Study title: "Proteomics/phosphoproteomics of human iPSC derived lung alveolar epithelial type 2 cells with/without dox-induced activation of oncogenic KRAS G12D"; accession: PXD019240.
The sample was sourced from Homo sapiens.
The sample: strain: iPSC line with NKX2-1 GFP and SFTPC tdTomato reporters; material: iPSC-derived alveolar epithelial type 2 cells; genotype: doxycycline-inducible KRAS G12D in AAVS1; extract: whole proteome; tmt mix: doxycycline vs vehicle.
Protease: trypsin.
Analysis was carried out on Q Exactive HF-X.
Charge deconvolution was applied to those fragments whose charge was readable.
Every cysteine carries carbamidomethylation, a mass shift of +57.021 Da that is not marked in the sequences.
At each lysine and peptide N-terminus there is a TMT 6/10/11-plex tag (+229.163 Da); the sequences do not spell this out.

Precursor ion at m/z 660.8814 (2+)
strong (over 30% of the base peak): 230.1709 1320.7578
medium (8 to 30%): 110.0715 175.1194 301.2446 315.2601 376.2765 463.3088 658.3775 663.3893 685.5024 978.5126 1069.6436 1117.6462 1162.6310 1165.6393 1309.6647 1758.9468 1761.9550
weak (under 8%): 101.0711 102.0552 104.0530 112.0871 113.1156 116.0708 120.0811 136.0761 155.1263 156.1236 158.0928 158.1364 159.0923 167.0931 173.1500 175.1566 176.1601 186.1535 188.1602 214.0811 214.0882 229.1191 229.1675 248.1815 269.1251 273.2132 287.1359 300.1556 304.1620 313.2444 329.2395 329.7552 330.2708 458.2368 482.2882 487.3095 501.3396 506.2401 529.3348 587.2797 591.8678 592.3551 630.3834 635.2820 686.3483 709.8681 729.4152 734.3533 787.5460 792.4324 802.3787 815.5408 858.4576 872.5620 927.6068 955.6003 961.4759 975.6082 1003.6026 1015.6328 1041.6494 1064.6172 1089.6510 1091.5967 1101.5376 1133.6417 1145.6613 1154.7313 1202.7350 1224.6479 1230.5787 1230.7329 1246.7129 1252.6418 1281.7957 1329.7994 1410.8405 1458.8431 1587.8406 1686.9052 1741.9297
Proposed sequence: LWEAESK - 90%
Molecular formula: C55[13C]8H99N11[15N]2O17
Precursor error: -0.6 ppm
Share of listed intensity explained: 36%
Backbone bonds with an ion: 6 of 6
Protein: Protein Mis18-alpha (MIS18A, Q9NYP9)
Species: Homo sapiens
Stretches of unproven order: none
What each peak is:
- 102.06: Imm-E
- 159.09: Imm-W
- 230.17: tag ion
- 315.26: a1
- 376.28: y1
- 463.31: y2
- 501.34: a2
- 529.33: b2
- 592.36: y3
- 630.38: a3
- 658.38: b3
- 663.39: y4
- 729.42: b4
- 792.43: y5
- 858.46: b5
- 978.51: y6
- 1320.76: precursor